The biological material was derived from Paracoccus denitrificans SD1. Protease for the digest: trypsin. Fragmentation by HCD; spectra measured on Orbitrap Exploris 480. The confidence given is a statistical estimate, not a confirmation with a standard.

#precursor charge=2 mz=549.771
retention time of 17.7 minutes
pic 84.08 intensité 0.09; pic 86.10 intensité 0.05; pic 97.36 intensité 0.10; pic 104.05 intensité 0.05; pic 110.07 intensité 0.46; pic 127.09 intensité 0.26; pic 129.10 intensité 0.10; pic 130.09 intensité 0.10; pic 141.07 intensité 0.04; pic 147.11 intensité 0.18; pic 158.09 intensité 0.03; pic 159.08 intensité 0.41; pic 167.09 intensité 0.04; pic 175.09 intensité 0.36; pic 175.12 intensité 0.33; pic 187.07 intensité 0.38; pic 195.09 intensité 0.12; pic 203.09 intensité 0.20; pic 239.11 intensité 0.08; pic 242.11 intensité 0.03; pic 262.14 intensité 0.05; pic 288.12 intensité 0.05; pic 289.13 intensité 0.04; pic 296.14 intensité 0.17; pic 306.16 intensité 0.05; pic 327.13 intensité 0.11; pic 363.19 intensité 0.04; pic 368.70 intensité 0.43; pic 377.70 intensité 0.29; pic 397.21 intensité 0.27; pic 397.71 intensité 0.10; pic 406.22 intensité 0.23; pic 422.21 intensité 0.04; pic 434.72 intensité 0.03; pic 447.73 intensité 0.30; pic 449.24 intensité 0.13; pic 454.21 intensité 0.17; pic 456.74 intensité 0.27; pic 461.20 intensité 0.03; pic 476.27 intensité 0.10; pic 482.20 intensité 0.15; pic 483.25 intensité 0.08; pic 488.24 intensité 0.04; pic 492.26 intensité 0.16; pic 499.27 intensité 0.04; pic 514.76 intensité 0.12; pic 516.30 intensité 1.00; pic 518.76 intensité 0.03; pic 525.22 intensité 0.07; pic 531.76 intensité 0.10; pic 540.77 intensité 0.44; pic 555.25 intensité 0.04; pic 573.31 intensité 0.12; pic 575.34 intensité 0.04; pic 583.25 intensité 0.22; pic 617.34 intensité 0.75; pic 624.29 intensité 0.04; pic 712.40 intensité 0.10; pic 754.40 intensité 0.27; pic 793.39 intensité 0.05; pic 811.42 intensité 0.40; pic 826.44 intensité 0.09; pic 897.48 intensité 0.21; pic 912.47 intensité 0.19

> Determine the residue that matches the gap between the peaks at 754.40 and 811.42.
That is a gap of 57.02, so it matches glycine (G) (residue mass 57.02).

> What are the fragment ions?
175.12 -> y1 +R, 306.16 -> y2 +M, 516.30 -> y4 +PI, 617.34 -> y5 +T, 754.40 -> y6 +H, 377.70 -> y6++, 811.42 -> y7 +G, 406.22 -> y7++, 912.47 -> y8 +T, 456.74 -> y8++, 492.26 -> y9++ +A, 187.07 -> b2 +DA, 288.12 -> b3 +T, 482.20 -> b5 +GH, 583.25 -> b6 +T, 158.09 -> y1-NH3, 289.13 -> y2-NH3, 499.27 -> y4-NH3, 368.70 -> y6-H2O++, 397.21 -> y7-H2O++, 447.73 -> y8-H2O++, 483.25 -> y9-H2O++, 327.13 -> b4-H2O, 159.08 -> a2, 454.21 -> a5, 555.25 -> a6, 540.77 -> precursor-H2O++, 167.09 -> int(GH-CO), 195.09 -> int(GH), 239.11 -> int(HT), 296.14 -> int(TGH), 86.10 -> Imm-L/I, 104.05 -> Imm-M, 110.07 -> Imm-H

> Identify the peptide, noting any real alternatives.
DATGHTPIMR, 99%
Likely interfering peptide: AMANHVLTDK (2+, m/z 550.28): 147.11 -> y1, 203.09 -> b2, 262.14 -> y2, 363.19 -> y3, 476.27 -> y4, 525.22 -> b5, 575.34 -> y5, 624.29 -> b6, 712.40 -> y6, 826.44 -> y7, 897.48 -> y8